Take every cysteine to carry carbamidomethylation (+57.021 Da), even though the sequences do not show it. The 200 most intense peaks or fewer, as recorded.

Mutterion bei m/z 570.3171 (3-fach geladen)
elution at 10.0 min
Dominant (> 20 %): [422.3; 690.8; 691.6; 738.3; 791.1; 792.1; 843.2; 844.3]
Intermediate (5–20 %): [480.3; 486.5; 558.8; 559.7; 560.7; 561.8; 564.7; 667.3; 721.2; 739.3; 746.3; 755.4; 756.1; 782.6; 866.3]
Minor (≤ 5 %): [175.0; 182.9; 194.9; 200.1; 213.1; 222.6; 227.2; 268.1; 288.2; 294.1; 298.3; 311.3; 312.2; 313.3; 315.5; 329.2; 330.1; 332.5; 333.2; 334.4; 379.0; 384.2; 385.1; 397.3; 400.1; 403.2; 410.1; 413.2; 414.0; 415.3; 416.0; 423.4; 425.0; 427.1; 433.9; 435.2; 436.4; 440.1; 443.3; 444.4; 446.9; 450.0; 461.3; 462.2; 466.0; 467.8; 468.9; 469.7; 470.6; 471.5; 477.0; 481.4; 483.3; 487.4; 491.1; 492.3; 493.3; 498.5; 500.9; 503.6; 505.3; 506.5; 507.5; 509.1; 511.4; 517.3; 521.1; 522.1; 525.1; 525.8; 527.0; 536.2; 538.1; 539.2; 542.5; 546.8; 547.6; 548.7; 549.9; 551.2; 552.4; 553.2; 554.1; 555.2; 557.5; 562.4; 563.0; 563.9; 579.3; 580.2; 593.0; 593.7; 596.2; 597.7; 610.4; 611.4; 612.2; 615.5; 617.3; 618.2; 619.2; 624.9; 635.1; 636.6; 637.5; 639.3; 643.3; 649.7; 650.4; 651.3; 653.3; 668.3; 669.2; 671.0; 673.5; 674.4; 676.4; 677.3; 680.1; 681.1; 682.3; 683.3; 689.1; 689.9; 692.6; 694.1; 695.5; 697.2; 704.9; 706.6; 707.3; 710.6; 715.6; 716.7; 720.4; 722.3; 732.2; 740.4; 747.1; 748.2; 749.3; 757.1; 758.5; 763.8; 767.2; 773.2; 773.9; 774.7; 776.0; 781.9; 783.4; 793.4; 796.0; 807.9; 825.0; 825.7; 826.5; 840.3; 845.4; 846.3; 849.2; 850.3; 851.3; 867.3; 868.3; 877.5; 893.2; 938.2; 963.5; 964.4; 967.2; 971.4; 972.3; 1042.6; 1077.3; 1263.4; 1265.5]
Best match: KAEPVAAAKPEGVQWK
Est. probability: 0.99
Close rivals: n/a
Modified residues: none; Molecular formula: C78H125N21O22; Precursor error: -0.8 ppm; Intensity explained: 45%; Bond coverage: 11 of 15; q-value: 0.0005; Observed mass: 1707.929 Da; Order not fixed by the main ion series: P4-A6, G12-V13, W15-K16
Labelled peaks:
200.1: b2
329.2: b3
333.2: y2
422.3: y7 2+
596.2: b6
617.3: y5
618.2: y5 isotope
624.9: b13 2+
667.3: b7
668.3: b7 isotope
690.8: y13 2+
738.3: b8
739.3: b8 isotope
746.3: y6
755.4: y14 2+
791.1: y15 2+
843.2: y7
844.3: y7 isotope
866.3: b9
867.3: b9 isotope

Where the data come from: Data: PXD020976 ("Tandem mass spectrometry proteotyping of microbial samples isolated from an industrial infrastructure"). Proteins were cut into peptides with trypsin. Analysis was carried out on LTQ Orbitrap. Low-resolution MS/MS; allow 0.5 m/z on fragment masses.